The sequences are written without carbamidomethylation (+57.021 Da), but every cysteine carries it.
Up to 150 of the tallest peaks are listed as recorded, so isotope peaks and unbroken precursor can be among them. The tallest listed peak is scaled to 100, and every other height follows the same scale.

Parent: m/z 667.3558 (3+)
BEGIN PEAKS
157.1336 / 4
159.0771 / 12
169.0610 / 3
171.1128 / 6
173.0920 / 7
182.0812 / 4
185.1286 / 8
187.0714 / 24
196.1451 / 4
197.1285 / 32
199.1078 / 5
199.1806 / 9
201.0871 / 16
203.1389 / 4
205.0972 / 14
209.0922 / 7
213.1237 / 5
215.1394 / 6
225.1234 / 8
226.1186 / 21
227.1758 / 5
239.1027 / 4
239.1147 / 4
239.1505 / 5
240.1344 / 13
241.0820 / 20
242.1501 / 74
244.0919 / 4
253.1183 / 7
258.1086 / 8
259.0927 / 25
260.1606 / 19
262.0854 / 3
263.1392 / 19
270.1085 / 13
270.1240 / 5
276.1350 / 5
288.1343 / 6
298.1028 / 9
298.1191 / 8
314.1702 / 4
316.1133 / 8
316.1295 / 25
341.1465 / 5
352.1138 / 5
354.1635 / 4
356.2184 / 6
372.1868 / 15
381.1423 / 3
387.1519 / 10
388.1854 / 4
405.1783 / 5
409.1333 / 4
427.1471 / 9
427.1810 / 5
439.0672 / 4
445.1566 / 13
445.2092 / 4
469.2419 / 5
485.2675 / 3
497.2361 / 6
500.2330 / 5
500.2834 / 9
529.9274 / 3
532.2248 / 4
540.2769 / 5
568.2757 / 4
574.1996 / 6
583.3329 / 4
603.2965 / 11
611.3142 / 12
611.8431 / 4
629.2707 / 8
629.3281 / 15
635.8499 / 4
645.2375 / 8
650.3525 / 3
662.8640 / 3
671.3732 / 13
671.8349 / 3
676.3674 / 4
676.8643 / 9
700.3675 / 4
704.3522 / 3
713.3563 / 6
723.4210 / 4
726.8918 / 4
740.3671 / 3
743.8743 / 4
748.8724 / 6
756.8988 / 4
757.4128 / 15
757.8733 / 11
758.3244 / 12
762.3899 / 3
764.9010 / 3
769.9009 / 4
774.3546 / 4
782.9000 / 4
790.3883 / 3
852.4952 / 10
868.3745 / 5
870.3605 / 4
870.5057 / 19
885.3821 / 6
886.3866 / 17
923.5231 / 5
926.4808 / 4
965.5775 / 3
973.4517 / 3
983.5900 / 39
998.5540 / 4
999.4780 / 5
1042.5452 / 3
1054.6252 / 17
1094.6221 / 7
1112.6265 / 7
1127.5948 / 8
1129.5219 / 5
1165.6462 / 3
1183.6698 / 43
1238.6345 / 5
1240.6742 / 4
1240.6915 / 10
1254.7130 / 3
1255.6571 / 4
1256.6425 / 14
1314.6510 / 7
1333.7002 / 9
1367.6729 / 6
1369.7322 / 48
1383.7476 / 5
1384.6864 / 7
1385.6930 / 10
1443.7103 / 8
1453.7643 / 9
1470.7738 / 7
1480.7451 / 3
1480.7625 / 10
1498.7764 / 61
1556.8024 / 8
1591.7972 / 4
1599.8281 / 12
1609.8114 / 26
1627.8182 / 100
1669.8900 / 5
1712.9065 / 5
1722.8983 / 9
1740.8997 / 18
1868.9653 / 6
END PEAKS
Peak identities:
mz,ion
1627.82,b14
242.15,y2-H2O
1498.78,b13
1369.73,b12
1183.67,b10
983.59,b8
1609.81,b14-H2O
259.09,internal EE
187.07,internal EG
226.12,b2-H2O
241.08,internal EE-H2O
870.51,b7
260.16,y2
1740.90,b15
1054.63,b9
201.09,internal AE
372.19,b3
629.33,b5
445.16,internal EGEE
611.31,b5-H2O
159.08,internal EG-CO
1599.83,a14
852.50,b7-H2O
387.15,internal AEGE
1480.76,b13-H2O
1240.69,b11
199.18,internal II-CO
500.28,b4
298.10,internal EGE-H2O
1722.90,b15-H2O
316.11,internal EGE
185.13,internal IA
258.11,internal AEG
173.09,internal AE-CO
1470.77,a13
356.22,y3-NH3
1868.97,b16
500.23,internal EELQ
227.18,internal II
1712.91,a15
157.13,internal IA-CO
314.17,internal IAE
583.33,b10-H2O++
611.84,b11-H2O++
676.37,b12-H2O++
169.06,internal EG-H2O
965.58,b8-H2O
Leading candidate: DKQKEKIIAEGEEELQL (99%)
Formula: C86H146N22O32
Monoisotopic mass: 1999.0474 Da
Bond coverage: 13 of 16
From protein: 26S rRNA (cytosine-C(5))-methyltransferase nsun-1 (nsun-1, Q9TYV5)
Residues: 114-130
Neutral mass: 1999.046 Da
Residues whose order the peaks leave open: D1-Q3, K6-I7

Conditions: The sample comes from Caenorhabditis elegans. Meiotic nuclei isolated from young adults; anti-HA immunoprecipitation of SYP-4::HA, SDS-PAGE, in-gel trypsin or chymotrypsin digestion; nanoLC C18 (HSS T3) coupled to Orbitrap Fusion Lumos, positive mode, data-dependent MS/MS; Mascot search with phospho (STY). Recorded for this sample: strain: syp-4::ha(ie29); gfp::cosa-1(meIs8); genotype: HA-tagged SYP-4, GFP-tagged COSA-1; material: meiotic nuclei from germline; time: young adult (48 hours after L1); medium: peptone-enriched nematode growth medium with E. coli OP50; treatment: bait: anti-HA antibody (SYP-4::HA); extract: anti-HA immunoprecipitation, in-gel digestion. enzyme=chymotrypsin.